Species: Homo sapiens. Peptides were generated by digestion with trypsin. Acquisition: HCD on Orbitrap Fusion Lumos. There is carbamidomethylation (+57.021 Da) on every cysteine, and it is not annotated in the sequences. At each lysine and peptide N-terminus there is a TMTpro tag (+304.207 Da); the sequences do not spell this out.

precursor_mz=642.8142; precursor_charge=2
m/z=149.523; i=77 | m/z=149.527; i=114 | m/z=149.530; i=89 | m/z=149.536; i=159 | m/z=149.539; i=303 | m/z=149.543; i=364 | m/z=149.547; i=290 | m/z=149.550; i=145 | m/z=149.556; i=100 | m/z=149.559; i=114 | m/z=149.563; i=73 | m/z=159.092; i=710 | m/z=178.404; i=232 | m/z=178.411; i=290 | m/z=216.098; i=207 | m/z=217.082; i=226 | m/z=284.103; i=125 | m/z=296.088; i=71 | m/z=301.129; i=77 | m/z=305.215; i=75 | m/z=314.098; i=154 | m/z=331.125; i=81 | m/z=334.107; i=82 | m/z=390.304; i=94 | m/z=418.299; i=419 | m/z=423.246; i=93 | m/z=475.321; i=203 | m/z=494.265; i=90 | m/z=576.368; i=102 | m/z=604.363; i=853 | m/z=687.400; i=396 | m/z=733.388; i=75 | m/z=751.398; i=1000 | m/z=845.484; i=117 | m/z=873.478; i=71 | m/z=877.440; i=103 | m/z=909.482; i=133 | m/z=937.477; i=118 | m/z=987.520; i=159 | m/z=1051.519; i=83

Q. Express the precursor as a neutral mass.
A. It comes to 1283.614 Da, via (m/z − 1.00728) × 2.

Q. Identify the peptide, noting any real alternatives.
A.
1. LGEM(ox)WNNT [very strong]

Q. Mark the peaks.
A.
751.398,b4
604.363,b3
159.092,Imm-W
418.299,b1
687.400,b4-CH4SO
217.082,y2-NH3
216.098,y2-H2O
475.321,b2
987.520,b6-CH4SO
909.482,a5
937.477,b5
576.368,a3
390.304,a1
1051.519,b6
334.107,internal-GEM(ox)
331.125,y3-NH3
301.129,internal-WN
733.388,b4-H2O
305.215,intact tag
873.478,b5-CH4SO

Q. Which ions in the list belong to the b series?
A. b1, b2, b3, b4, b5 and b6.

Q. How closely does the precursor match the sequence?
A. Theoretical m/z 642.8143; mass error -0.2 ppm.

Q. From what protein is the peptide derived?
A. High mobility group protein B1 (HMGB1, P09429), residues 129 to 136; number of other genes with the same peptide: 1.

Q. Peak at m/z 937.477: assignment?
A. The peak at m/z 937.477 is the ion b5, which here means the first 5 residues (LGEMW), charge 1+.